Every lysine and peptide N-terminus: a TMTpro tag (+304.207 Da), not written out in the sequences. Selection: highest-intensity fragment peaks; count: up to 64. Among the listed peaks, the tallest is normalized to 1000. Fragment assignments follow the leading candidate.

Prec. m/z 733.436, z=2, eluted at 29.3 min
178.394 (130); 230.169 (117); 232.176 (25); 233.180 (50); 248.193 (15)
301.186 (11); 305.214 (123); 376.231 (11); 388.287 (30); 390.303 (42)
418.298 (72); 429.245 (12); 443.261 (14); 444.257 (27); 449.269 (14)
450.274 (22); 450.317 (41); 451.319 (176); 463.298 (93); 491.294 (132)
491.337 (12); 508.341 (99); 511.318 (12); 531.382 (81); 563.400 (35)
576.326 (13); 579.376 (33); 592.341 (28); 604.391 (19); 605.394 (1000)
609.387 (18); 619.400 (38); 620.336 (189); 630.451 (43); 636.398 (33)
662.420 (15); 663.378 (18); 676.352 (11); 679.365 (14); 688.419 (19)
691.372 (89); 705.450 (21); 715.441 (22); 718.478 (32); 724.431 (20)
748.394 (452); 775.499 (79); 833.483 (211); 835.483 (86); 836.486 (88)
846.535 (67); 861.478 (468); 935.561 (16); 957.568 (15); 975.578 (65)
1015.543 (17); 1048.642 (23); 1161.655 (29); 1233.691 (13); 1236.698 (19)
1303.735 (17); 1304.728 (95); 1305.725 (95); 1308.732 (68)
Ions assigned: 451.319 y1 +K, 508.341 y2 +G, 605.394 y3 +P, 718.478 y4 +I, 775.499 y5 +G, 846.535 y6 +A, 975.578 y7 +E, 491.294 b1 +W, 620.336 b2 +E, 691.372 b3 +A, 748.394 b4 +G, 861.478 b5 +I, 1015.543 b7 +PG, 957.568 y7-H2O, 463.298 a1, 592.341 a2, 663.378 a3, 833.483 a5, 724.431 prec-H2O++, 305.214 whole tag
Peptide candidates:
1. WEAGIPGK (confidence 99%)
Modifications: only the fixed ones | Chemical formula: C56[13C]14H110N12[15N]4O17 | Matched intensity: 68% | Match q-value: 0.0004 | Source protein: SUMO-conjugating enzyme UBC9 (UBC9, P50623) | Organism: Saccharomyces cerevisiae | Precursor neutral mass: 1464.857 Da | Stretches of unproven order: none

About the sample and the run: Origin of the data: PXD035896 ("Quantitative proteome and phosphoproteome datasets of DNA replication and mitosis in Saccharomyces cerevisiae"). The sample comes from Saccharomyces cerevisiae. The study profiles proteome and phosphoproteome changes during S-phase progression and mitotic arrest in budding yeast. Triplicate cultures were synchronized in G1 with alpha factor and released into fresh medium (harvested at 30 and 40 min, early and late S-phase) or into nocodazole (harvested at 90 min, mitotic arrest). Samples were multiplexed with TMT isobaric tags. The sample: strain: W303; material: cells; genotype: wild type; medium: YEPD (yeast extract, peptone, glucose); method: TMT isobaric labelling. Digestion enzyme: trypsin. Precursor fragmentation: HCD.